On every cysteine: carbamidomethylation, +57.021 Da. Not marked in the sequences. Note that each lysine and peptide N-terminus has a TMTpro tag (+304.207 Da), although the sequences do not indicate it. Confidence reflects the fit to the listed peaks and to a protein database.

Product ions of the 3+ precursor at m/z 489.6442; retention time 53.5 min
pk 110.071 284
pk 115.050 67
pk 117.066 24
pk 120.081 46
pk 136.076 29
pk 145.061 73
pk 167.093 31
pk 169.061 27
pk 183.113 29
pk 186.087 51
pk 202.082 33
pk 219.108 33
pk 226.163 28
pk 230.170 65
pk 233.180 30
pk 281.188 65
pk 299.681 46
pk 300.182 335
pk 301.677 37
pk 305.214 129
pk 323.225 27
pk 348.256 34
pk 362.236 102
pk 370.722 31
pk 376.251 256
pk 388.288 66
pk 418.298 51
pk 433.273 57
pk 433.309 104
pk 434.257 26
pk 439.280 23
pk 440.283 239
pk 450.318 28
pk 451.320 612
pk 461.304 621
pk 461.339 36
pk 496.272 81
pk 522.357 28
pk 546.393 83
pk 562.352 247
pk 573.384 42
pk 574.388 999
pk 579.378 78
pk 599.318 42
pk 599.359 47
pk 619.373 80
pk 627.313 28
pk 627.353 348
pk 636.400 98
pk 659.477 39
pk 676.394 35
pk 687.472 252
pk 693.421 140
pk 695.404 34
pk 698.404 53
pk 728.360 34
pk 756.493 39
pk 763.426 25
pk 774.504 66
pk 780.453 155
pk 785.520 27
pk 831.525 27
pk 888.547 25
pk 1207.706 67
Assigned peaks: 451.320 (y1 +K), 226.163 (y1(2+)), 579.378 (y2 +Q), 636.400 (y3 +G), 693.421 (y4 +G), 780.453 (y5 +S), 362.236 (b1 +G), 461.304 (b2 +V), 574.388 (b3 +L), 687.472 (b4 +L), 774.504 (b5 +S), 831.525 (b6 +G), 888.547 (b7 +G), 562.352 (y2-NH3), 619.373 (y3-NH3), 676.394 (y4-NH3), 763.426 (y5-NH3), 756.493 (b5-H2O), 433.309 (a2), 546.393 (a3), 659.477 (a4), 115.050 (internal GG), 117.066 (internal SG-CO), 145.061 (internal SG), 186.087 (internal GQ), 202.082 (internal SGG), 305.214 (whole tag)
Call: GVLLSGGQK
Certainty: confident, 99%
Alternatives: none
PTMs: only the fixed ones; Theoretical neutral mass: 1465.9114 Da; Precursor mass error: -0.4 ppm; Matched intensity: 61%; Bonds covered: 8 of 8; Protein's organism: Rattus norvegicus; Residues the ladder does not order: none

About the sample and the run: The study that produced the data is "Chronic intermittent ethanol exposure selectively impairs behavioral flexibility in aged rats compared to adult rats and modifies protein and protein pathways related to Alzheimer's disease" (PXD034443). The sample comes from Rattus norvegicus. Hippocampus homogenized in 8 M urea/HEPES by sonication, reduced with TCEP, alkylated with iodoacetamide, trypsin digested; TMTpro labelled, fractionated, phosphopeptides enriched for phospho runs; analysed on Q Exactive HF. Sample conditions: material: hippocampus; time: young adult (8 weeks old at start); tmt mix: ethanol gavage and water gavage rats; fraction: 17. Digestion of the proteins employed trypsin. Instrument | Q Exactive HF.